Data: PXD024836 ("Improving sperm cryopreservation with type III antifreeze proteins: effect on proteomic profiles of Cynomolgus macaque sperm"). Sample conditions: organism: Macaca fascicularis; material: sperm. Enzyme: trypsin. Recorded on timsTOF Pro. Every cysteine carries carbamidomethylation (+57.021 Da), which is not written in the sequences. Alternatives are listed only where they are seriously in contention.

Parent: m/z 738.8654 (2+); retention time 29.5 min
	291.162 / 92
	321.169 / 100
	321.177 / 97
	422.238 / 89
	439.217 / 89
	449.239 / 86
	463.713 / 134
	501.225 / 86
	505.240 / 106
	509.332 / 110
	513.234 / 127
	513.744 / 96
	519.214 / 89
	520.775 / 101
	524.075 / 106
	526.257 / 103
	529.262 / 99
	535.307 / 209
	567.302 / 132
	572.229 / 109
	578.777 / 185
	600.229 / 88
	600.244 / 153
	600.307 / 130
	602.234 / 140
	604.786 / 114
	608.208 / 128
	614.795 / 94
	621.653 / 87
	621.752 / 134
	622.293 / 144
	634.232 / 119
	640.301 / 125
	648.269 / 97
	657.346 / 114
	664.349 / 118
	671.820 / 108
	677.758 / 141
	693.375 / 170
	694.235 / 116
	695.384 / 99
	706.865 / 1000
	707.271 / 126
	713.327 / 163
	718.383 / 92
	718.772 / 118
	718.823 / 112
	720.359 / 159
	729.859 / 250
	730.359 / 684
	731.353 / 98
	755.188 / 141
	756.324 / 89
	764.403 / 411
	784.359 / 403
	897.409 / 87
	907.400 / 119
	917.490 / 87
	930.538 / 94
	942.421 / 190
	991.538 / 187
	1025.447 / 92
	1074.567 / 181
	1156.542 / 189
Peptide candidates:
1) QD(-18.01)LM(+15.99)NIAGTTLSSK 40%
Neutral mass: 1475.716 Da
Annotation: y3 = 321.18, y5 = 535.31, y7 = 693.38, y8 = 764.40, y10 = 991.54, b5 = 600.24, b6 = 713.33, b7 = 784.36, b9 = 942.42, b7-CH4SO = 720.36, p-CH4SO++ = 706.87, p-H2O++ = 729.86, p-NH3++ = 730.36